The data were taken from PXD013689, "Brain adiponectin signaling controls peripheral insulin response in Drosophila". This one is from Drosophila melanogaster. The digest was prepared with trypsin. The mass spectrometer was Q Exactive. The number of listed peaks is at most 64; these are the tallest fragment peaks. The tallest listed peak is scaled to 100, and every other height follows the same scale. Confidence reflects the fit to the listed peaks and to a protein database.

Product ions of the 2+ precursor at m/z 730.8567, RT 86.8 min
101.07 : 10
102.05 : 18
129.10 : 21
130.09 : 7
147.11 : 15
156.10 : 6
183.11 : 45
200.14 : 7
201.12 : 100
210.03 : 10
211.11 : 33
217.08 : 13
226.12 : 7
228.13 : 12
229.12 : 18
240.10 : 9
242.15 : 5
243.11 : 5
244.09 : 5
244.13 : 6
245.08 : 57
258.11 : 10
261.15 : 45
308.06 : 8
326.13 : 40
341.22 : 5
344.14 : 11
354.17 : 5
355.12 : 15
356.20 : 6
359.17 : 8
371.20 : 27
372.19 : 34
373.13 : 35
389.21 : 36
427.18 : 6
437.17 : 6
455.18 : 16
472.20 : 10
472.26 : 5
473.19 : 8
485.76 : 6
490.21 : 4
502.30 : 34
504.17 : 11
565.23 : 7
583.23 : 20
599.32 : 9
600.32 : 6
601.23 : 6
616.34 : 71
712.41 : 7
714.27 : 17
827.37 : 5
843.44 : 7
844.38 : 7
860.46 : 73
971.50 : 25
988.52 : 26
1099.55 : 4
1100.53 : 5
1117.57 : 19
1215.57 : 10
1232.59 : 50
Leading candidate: EVDEQMLNIQNK - 99%
Modified residues: none
Calculated mass: 1459.6977 Da
Mass error: +0.8 ppm
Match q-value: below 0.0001
Stretches of unproven order: E1-V2, M6-L7
Identified fragments: 101.07 imm(Q), 102.05 a1+, 129.10 y1-H2O+, 130.09 y1-NH3+, 147.11 y1+, 200.14 internal LN-CO, 201.12 a2+, 211.11 b2-H2O+, 217.08 internal DE-CO, 228.13 internal LN, 229.12 b2+, 240.10 internal EQ-H2O, 242.15 internal IQ, 243.11 internal QN, 244.13 y2-NH3+, 245.08 internal DE, 258.11 internal EQ, 261.15 y2+, 326.13 b3-H2O+, 341.22 internal LNI, 344.14 b3+, 355.12 internal DEQ-H2O, 359.17 internal MLN, 371.20 y3-H2O+, 372.19 y3-NH3+, 373.13 internal DEQ, 389.21 y3+, 455.18 b4-H2O+, 472.20 internal VDEQ, 472.26 internal MLNI, 473.19 b4+, 502.30 y4+, 504.17 internal DEQM, 616.34 y5+, 714.27 b6-H2O+, 843.44 y7-NH3+, 860.46 y7+, 971.50 y8-NH3+, 988.52 y8+, 1099.55 y9-H2O+, 1100.53 y9-NH3+, 1117.57 y9+, 1215.57 y10-NH3+, 1232.59 y10+